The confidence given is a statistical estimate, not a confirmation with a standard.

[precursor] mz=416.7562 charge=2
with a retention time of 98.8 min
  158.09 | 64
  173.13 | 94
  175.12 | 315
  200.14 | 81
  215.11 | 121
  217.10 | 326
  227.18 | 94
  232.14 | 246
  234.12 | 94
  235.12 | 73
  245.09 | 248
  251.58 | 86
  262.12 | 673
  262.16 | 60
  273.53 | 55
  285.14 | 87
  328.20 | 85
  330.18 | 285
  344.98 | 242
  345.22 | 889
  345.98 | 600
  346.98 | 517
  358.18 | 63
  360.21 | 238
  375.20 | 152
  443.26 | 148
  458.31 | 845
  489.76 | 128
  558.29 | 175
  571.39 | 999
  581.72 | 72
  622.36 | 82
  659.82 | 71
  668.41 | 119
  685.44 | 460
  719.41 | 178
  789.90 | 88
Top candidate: FNLLIGR [0.99]
Elemental formula: C39H65N11O9; Calculated monoisotopic mass: 831.4967 Da; Mass error: +1.4 ppm; Explained intensity: 60%; Bond coverage: 6 of 6; Protein: Tyrosine--tRNA ligase (tyrS, O67632); Position in protein: 192-198; Observed mass: 831.498 Da
Interpreted peaks:
571.39: y(5)
345.22: y(3)
458.31: y(4)
262.12: b(2)
685.44: y(6)
175.12: y(1)
245.09: b(2)-17
232.14: y(2)
375.20: b(3)
215.11: y(2)-17
668.41: y(6)-17
227.18: int. LL
234.12: a(2)
328.20: y(3)-17
158.09: y(1)-17
358.18: b(3)-17

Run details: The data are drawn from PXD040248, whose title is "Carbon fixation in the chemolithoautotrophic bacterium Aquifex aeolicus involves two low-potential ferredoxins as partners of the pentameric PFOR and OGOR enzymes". This one is from Aquifex aeolicus. Sample details: strain: VF5; material: cells; medium: SME mineral medium with H2/CO2 and thiosulfate; time: late exponential phase; extract: soluble fraction. Digestion of the proteins employed trypsin. Instrument: Q Exactive; fragmentation: HCD.